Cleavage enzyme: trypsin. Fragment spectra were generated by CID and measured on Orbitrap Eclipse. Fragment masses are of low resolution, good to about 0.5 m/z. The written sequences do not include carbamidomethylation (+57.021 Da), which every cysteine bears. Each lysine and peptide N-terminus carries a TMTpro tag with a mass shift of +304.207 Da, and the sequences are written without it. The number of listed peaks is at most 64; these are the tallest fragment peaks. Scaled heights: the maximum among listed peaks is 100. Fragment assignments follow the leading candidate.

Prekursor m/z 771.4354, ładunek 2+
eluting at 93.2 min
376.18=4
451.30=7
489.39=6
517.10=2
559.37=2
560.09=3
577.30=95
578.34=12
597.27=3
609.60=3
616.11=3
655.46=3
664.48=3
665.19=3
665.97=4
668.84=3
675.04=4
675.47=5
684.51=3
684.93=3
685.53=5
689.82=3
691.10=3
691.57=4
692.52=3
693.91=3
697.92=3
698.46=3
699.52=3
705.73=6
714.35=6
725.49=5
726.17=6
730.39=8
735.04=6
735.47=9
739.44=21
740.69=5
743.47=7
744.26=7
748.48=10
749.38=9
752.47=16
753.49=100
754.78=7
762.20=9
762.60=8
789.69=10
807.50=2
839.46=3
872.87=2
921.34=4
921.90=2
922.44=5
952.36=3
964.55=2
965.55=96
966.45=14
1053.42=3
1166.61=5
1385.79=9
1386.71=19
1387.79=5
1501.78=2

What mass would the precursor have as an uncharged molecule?
1540.856 Da, where the mass equals 2 times (m/z − 1.00728).

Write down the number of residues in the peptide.
Peptide length = 11 residues.

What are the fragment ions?
376.18 b_1, 489.39 b_2, 559.37 y_5-H2O, 577.30 y_5, 578.34 y_5 iso1, 685.53 b_4-H2O, 762.20 prec-H2O++, 839.46 y_7, 952.36 y_8, 965.55 b_6, 966.45 b_6 iso1, 1053.42 y_9, 1166.61 y_10

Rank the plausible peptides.
1. AITLFDPTGFR (99%)

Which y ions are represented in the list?
y5, y7, y8, y9 and y10.